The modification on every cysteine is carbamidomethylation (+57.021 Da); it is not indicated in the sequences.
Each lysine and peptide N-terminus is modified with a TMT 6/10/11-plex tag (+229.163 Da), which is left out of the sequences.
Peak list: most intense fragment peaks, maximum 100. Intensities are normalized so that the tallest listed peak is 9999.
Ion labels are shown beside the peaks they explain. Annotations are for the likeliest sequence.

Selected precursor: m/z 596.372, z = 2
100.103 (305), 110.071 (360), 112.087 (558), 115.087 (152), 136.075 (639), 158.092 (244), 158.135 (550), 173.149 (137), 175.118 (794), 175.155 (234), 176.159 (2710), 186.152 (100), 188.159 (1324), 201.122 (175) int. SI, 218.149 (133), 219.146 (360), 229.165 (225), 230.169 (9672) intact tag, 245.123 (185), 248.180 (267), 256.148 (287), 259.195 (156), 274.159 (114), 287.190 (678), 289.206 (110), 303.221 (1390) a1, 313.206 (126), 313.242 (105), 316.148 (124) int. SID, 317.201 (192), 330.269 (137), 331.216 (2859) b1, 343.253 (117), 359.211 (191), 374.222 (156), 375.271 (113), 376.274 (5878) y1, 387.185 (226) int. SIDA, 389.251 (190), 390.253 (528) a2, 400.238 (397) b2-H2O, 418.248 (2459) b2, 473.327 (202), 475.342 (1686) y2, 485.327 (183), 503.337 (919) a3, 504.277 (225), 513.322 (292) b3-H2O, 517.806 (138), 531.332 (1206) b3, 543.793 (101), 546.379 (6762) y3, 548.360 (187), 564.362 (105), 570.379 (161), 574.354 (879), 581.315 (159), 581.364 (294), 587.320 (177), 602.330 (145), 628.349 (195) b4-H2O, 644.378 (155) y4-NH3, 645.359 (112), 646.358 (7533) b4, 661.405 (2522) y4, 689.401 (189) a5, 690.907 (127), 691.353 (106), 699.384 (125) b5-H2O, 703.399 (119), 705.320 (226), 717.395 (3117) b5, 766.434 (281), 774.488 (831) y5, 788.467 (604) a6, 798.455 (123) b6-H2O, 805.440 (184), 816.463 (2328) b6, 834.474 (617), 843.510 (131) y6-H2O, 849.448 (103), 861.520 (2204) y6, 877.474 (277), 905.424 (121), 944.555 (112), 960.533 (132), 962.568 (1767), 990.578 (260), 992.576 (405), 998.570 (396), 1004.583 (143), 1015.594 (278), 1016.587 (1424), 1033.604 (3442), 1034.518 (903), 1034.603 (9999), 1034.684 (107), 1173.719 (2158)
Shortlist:
#1 TSIDAVK - near certain
Modified residues: only the fixed ones
Calculated mass: 1190.7276 Da
Intensity explained: 59%
Backbone bonds with an ion: 6 of 6
Order taken from the database: none

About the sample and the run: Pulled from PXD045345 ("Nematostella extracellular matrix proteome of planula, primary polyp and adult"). The sample originates from Nematostella vectensis. Conditions of this sample: material: decellularized mesoglea (extracellular matrix). Proteolytic enzyme: trypsin. Acquisition instrument: Q Exactive.